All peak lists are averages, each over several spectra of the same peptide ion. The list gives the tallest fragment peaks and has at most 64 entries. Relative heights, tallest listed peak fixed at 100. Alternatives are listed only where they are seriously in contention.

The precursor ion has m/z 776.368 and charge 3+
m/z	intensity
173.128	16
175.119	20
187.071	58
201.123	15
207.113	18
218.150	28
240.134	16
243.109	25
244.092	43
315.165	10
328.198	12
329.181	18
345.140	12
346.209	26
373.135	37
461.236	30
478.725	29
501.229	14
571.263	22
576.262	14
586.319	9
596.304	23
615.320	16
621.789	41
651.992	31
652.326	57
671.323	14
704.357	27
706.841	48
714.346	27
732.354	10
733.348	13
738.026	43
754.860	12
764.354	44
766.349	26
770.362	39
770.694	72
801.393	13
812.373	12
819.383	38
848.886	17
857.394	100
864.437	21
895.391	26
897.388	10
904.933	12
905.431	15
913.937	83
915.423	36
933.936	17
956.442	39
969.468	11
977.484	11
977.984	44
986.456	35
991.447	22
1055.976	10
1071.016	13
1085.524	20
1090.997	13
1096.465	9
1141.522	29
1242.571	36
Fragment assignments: y2 +AK 218.150; y3 +Q 346.209; y4 +D 461.236; y5 +D 576.262; y6 +K 704.357; y7 +D 819.383; y8 +H 956.442; y8++ 478.725; y10 +GQ 1141.522; y10++ 571.263; y11 +T 1242.571; y11++ 621.789; y12++ +V 671.323; y13++ +A 706.841; y14++ +D 764.354; y15++ +W 857.394; y16++ +L 913.937; y17++ +K 977.984; y19++ +GE 1071.016; y19+++ 714.346; y20+++ +A 738.026; b2 +DA 187.071; b3 +G 244.092; b4 +E 373.135; b5 +K 501.229; b8 +LWD 915.423; b9 +A 986.456; b10 +V 1085.524; b14++ 754.860; b15++ +D 812.373; b17++ +KD 933.936; b18++ +D 991.447; b20++ +QA 1090.997; y2-NH3 201.123; y3-H2O 328.198; y3-NH3 329.181; y15-NH3++ 848.886; y16-H2O++ 904.933; y16-NH3++ 905.431; b6-H2O 596.304; a4 345.140; prec-H2O+++ 770.362; prec-NH3+++ 770.694; GEK internal 315.165
Ranking:
- DAGEKLWDAVTGQHDKDDQAK - firm
Molecular formula: C98H151N29O37; Intensity explained: 79%; Cleavages seen: 19 of 20; From protein: Potassium binding protein Kbp (kbp, P0ADE6); Location: 9-29; Stretches of unproven order: G12-Q13

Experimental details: organism=Escherichia coli. The experiment used HCD for fragmentation.